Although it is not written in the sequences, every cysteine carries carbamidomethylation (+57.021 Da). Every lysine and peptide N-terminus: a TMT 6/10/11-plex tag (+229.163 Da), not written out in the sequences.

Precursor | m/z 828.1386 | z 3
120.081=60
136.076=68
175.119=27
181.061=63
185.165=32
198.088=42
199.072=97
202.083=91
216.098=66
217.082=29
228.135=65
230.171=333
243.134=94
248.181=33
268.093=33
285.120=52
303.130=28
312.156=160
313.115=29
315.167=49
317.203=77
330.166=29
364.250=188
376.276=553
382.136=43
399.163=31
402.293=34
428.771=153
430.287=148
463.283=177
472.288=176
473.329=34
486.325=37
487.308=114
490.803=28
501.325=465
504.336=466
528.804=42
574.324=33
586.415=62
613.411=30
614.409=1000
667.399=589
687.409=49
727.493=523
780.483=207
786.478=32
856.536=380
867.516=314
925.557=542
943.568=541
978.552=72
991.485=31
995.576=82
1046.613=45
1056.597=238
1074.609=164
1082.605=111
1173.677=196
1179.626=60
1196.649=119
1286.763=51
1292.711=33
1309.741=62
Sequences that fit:
  SLAILESMVLNSQSLYQK [very strong]
PTMs: only the fixed ones
Molecular formula: C105[13C]8H190N24[15N]2O33S
Precursor mass error: +0.9 ppm
Share of listed intensity explained: 87%
Cleavages seen: 17 of 17
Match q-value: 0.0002
Measured neutral mass: 2481.394 Da
Fragment matches: immonium Y 136.08, int(SQ-H2O) 198.09, int(ES-H2O) 199.07, int(NS) 202.08, int(SQ) 216.10, int(ES) 217.08, int(LN) 228.14, cleaved tag 230.17, int(LE) 243.13, int(SQS-H2O) 285.12, int(SQS) 303.13, int(LES-H2O) 312.16, int(LNS) 315.17, b1 317.20, int(LES) 330.17, y1 376.28, a2 402.29, b2 430.29, a3 473.33, y2-H2O 486.33, y2-NH3 487.31, b3 501.33, y2 504.34, a4 586.42, b4 614.41, y3 667.40, b5 727.49, y4 780.48, b6 856.54, y5 867.52, b7-H2O 925.56, b7 943.57, y6-NH3 978.55, y6 995.58, a8 1046.61, b8-H2O 1056.60, b8 1074.61, y7 1082.61, b9 1173.68, y8-NH3 1179.63, y8 1196.65, b10 1286.76, y9-NH3 1292.71, y9 1309.74

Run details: Source organism: Homo sapiens. Recorded for this sample: material: lung tissue; clinical group: never-smoker lung adenocarcinoma without EGFR or ALK alteration; extract: tryptic peptides, high-pH reversed-phase fraction, global proteome; fraction: 3. Proteolysis: trypsin. Mass spectrometer Q Exactive, fragmentation HCD.